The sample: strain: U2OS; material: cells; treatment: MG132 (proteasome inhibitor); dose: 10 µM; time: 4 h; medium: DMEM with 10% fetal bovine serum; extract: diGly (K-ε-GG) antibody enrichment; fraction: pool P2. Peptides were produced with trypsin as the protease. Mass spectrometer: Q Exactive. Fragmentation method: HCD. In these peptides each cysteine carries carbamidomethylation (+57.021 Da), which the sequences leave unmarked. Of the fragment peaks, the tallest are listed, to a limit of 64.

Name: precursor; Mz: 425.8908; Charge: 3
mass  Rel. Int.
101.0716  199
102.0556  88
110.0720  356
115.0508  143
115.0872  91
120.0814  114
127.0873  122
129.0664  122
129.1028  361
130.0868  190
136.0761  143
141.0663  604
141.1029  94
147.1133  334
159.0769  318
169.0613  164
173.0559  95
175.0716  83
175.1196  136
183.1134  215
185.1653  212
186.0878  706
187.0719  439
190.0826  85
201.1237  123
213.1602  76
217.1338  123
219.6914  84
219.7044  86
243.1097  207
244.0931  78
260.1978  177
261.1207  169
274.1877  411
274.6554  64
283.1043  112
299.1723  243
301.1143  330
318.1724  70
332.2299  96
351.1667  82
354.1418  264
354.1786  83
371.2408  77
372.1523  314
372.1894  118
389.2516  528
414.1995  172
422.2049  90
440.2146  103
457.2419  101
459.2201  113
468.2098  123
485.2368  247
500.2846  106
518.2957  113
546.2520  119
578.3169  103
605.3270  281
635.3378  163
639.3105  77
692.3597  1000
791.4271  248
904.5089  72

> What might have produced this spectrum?
ADGQLVSSEK(gg)K - 0.99

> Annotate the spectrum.
  101.0716 imm Q
  102.0556 imm E
  129.1028 y1-H2O
  130.0868 y1-NH3
  147.1133 y1
  159.0769 a2
  169.0613 b2-H2O
  187.0719 b2
  244.0931 b3
  299.1723 GQL internal
  301.1143 DGQ internal
  354.1418 b4-H2O
  371.2408 y2-H2O
  372.1523 b4
  389.2516 y2
  414.1995 DGQL internal
  457.2419 a5
  459.2201 SEK(gg) internal
  468.2098 b5-NH3
  485.2368 b5
  500.2846 y3-H2O
  518.2957 y3
  546.2520 SSEK(gg) internal
  605.3270 y4
  692.3597 y5
  791.4271 y6
  904.5089 y7

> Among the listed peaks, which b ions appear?
b2, b3, b4 and b5.

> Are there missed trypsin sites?
None present.

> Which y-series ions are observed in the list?
y1, y2, y3, y4, y5, y6 and y7.

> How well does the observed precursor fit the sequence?
Calculated m/z: 425.8895; error: +3.1 ppm.